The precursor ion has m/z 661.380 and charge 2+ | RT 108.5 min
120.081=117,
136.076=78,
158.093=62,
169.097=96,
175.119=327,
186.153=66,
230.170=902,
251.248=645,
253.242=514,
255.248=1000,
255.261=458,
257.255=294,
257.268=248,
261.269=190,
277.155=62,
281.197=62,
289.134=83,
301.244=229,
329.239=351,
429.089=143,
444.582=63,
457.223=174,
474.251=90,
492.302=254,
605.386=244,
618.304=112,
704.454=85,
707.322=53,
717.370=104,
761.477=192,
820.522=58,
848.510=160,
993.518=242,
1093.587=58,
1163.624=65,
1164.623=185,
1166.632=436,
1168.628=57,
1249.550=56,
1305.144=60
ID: [TMT6plex]-VYLVGSPAMR
Probability: 99%
Other candidates: none
Share of listed intensity explained: 43% | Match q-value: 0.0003 | From protein: Glycerol-3-phosphate phosphatase (A0A3Q2DFU8) | Protein positions: 107-116 | Observed mass: 1320.745 Da | Stretches of unproven order: P7-M9
Interpreted peaks:
136.076: imm(Y)
158.093: y1-NH3
175.119: y1
230.170: tag ion
289.134: y2-NH3
301.244: a1
329.239: b1
457.223: y4-NH3
474.251: y4
492.302: b2
605.386: b3
618.304: y6
704.454: b4
717.370: y7
761.477: b5
848.510: b6
993.518: y9

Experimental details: In terms of species, the sample is from Cyprinodon variegatus. Conditions of this sample: run type: fraction series; material: liver; sex: male; TMT mix: 5 ethinyl estradiol 100 ng/L pools and 5 solvent control (DMSO) pools; time: 7 days exposure. The sample was digested using trypsin. Acquisition instrument: LTQ Orbitrap Elite.